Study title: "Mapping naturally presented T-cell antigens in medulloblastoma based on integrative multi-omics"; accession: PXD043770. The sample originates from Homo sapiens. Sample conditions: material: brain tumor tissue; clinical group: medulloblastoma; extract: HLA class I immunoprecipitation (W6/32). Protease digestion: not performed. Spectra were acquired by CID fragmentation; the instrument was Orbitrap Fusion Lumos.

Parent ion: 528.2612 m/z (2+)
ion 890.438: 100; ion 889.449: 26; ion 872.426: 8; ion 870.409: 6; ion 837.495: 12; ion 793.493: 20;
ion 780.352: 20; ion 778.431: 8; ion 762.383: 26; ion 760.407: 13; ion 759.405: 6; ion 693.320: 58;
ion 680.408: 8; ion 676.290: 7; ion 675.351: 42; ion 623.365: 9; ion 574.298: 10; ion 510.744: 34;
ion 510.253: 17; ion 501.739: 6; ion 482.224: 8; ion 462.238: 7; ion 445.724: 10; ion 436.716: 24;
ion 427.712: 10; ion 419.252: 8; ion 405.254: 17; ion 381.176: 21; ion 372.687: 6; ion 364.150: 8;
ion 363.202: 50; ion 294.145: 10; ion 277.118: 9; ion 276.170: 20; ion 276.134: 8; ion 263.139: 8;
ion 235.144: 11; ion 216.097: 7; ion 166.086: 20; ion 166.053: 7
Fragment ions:
890.44,b8
693.32,y6
363.20,b3
675.35,b6
762.38,b7
436.72,b8-H2O++
381.18,y3
166.09,y1
276.17,b2
780.35,y7
445.72,b8++
294.15,y2
574.30,b5
277.12,y2-NH3
276.13,y2-H2O
482.22,y4
872.43,b8-H2O
364.15,y3-NH3
676.29,y6-NH3
216.10,internal-NT
372.69,b7-H2O++
Putative peptide: KFSPNTSQF
ID confidence: confident
Mods: none | Elemental formula: C48H70N12O15 | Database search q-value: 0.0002 | From protein: Mitotic checkpoint protein BUB3 (BUB3, O43684) | Measured neutral mass: 1054.508 Da